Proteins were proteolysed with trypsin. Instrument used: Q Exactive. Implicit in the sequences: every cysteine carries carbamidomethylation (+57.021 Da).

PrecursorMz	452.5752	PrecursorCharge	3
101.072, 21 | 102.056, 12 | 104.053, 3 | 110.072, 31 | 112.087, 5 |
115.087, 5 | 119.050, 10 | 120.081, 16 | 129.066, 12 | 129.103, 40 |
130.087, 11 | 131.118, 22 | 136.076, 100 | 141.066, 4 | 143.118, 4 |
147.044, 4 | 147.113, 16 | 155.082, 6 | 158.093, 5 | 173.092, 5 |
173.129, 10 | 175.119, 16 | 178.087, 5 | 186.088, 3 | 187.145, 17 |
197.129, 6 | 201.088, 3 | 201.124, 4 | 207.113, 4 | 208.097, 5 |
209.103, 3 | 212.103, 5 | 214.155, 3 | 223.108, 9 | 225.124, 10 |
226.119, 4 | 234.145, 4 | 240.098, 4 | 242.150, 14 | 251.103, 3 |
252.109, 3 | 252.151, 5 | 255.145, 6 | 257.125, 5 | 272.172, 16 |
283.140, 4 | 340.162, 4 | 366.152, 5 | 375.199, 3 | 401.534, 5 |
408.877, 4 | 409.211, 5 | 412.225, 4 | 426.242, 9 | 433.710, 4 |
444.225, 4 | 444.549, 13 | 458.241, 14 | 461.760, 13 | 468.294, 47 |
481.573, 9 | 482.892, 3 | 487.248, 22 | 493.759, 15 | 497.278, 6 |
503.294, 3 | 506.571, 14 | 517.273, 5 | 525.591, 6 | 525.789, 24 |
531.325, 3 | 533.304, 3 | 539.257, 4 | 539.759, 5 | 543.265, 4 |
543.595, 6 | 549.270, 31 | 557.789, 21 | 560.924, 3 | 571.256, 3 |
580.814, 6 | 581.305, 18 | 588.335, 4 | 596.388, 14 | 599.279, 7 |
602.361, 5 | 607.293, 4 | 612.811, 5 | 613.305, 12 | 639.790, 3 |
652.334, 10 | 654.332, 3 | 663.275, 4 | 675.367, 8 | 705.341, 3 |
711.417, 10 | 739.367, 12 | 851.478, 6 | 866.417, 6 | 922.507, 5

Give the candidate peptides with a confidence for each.
IQGAAGM[Oxidation]DKPVPR (confidence 99%)

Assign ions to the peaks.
{"y1 +R": 175.119, "y2 +P": 272.172, "y4 +PV": 468.294, "y5 +K": 596.388, "y6 +D": 711.417, "y8²⁺ +GM[Oxidation]": 458.241, "y9²⁺ +A": 493.759, "y11²⁺ +GA": 557.789, "b2 +IQ": 242.150, "y1-NH3": 158.093, "y2-NH3": 255.145, "y8-CH4SO": 851.478, "y8-CH4SO²⁺": 426.242, "y9-CH4SO": 922.507, "y9-CH4SO²⁺": 461.760, "y11-CH4SO²⁺": 525.789, "y11-NH3²⁺": 549.270, "y12-H2O²⁺": 612.811, "y12-NH3²⁺": 613.305, "b2-NH3": 225.124, "b7-CH4SO": 581.305, "a2": 214.155, "int(QGA)": 257.125, "Imm-Q": 101.072, "Imm-M": 104.053, "Imm-R-NH3": 112.087}

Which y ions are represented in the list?
y1, y2, y4, y5, y6, y8, y9 and y11.